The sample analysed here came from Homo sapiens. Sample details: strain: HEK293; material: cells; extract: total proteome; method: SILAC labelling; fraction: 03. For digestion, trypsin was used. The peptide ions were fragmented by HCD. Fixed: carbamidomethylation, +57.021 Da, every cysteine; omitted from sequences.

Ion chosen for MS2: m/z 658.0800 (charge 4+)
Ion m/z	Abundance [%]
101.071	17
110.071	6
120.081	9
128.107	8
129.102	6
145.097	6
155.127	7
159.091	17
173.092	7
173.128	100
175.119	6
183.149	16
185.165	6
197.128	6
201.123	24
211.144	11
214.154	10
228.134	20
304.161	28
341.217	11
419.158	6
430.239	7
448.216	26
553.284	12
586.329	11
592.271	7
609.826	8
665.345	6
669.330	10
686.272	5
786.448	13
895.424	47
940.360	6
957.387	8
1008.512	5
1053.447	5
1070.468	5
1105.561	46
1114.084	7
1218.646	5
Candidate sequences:
* LNNDDNVDGLLVQ[+0.9840]LPLPEHIDER: highly likely
* LNNDDNVDGLLVQLPLPEHIDER with an M+1 precursor: less likely
Precursor mass error: -4.6 ppm; Share of listed intensity explained: 51%; Cleavages seen: 11 of 22; Organism: Homo sapiens; Residues whose order the peaks leave open: L1-N2, N3-N6, V7-G9, L11-Q13, P17-E18, H19-D21
Annotated peaks (first sequence): 175.119 [y1], 304.161 [y2], 669.330 [y5], 895.424 [y7], 448.216 [y7²⁺], 1008.512 [y8], 1105.561 [y9], 553.284 [y9²⁺], 1218.646 [y10], 609.826 [y10²⁺], 228.134 [b2], 686.272 [b6], 957.387 [b9], 1070.468 [b10], 665.345 [y11-H2O²⁺], 940.360 [b9-NH3], 1053.447 [b10-NH3], 183.149 [int LP-CO], 211.144 [int LP], 592.271 [int PEHID], 110.071 [imm. H]